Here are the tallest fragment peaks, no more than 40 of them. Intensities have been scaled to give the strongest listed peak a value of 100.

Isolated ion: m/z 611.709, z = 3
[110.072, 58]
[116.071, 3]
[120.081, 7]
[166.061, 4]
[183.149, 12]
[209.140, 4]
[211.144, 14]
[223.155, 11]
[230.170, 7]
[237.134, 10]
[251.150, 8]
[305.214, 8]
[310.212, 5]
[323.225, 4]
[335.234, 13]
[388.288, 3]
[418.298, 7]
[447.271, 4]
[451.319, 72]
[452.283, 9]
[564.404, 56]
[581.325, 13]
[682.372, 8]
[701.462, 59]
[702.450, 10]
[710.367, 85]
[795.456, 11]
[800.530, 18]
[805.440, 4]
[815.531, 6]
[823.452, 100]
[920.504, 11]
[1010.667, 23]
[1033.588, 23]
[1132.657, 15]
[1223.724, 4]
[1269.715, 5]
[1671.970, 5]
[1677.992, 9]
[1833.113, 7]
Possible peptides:
#1 [TMTpro]-FEEIPIVHIK[TMTpro], 99%
Calculated monoisotopic mass: 1832.1057 Da; Source protein: Small ribosomal subunit protein uS11m (MRPS11, A0A9F2N5C8); Measured neutral mass: 1832.105 Da; Stretches of unproven order: none
Fragment ions:
m/z 110.07: immonium H
m/z 120.08: immonium F
m/z 183.15: int IP-CO
m/z 209.14: int VH-CO
m/z 211.14: int IP
m/z 223.16: int HI-CO
m/z 237.13: int VH
m/z 251.15: int HI
m/z 305.21: cleaved tag
m/z 310.21: int PIV
m/z 447.27: int PIVH
m/z 451.32: y1
m/z 452.28: b1
m/z 564.40: y2
m/z 581.33: b2
m/z 682.37: a3
m/z 701.46: y3
m/z 710.37: b3
m/z 795.46: a4
m/z 800.53: y4
m/z 805.44: b4-H2O
m/z 823.45: b4
m/z 920.50: b5
m/z 1010.67: y6
m/z 1033.59: b6
m/z 1132.66: b7
m/z 1269.72: b8
m/z 1833.11: parent

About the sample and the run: Taxonomy: Python bivittatus. Sample conditions: material: heart ventricle tissue; mixed: pooled feeding timepoints (TMT multiplex). The digest was prepared with trypsin. Instrument for these spectra: Q Exactive HF-X. Charge deconvolution was applied to those fragments whose charge was readable.